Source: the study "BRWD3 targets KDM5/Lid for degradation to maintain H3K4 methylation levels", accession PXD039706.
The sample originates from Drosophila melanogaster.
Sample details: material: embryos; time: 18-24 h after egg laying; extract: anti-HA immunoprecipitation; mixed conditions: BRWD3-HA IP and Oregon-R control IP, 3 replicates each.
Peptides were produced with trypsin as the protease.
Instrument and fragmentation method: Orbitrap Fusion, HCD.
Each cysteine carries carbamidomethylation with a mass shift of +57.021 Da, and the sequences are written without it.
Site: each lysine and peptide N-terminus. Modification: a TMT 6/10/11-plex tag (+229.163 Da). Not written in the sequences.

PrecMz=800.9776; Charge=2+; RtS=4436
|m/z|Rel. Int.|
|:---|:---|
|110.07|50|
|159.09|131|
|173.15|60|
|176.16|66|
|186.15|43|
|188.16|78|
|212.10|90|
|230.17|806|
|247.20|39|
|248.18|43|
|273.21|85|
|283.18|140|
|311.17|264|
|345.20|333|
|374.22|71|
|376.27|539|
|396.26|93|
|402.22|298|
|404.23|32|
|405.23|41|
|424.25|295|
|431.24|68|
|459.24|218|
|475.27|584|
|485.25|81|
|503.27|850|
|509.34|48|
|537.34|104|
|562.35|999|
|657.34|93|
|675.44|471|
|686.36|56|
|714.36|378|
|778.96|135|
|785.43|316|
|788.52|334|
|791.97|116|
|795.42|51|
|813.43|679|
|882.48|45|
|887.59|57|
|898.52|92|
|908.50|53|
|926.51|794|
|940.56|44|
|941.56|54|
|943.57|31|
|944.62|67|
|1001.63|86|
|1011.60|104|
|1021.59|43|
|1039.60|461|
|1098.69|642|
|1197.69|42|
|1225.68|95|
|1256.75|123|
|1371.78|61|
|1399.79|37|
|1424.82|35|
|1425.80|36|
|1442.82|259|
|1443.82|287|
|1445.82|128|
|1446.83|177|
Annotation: W immonium at 159.09 | internal PGG at 212.10 | whole tag at 230.17 | internal PGGV at 311.17 | b1 at 345.20 | a2 at 374.22 | y1 at 376.27 | b2 at 402.22 | internal PGGVL at 424.25 | a3 at 475.27 | b3-H2O at 485.25 | b3 at 503.27 | internal PGGVLI at 537.34 | y2 at 562.35 | b5 at 657.34 | y3 at 675.44 | a6 at 686.36 | b6 at 714.36 | a7 at 785.43 | y4 at 788.52 | parent-H2O 2+ at 791.97 | b7-H2O at 795.42 | b7 at 813.43 | y5 at 887.59 | a8 at 898.52 | b8-H2O at 908.50 | b8 at 926.51 | y6 at 944.62 | y7 at 1001.63 | a9 at 1011.60 | b9-H2O at 1021.59 | b9 at 1039.60 | y8 at 1098.69 | a10 at 1197.69 | b10 at 1225.68 | y10 at 1256.75
Sequence: DGTPGGVLIWK [confident]
Modifications: only the fixed ones; Formula: C69[13C]8H123N15[15N]2O19; Theoretical neutral mass: 1599.9390 Da; Precursor mass error: +1.0 ppm; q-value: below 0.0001; Protein: Basigin, isoform G (Bsg, Q7KTJ7); Protein positions: 430-440; Protein's organism: Drosophila melanogaster; Precursor neutral mass: 1599.941 Da; Residues the ladder does not order: none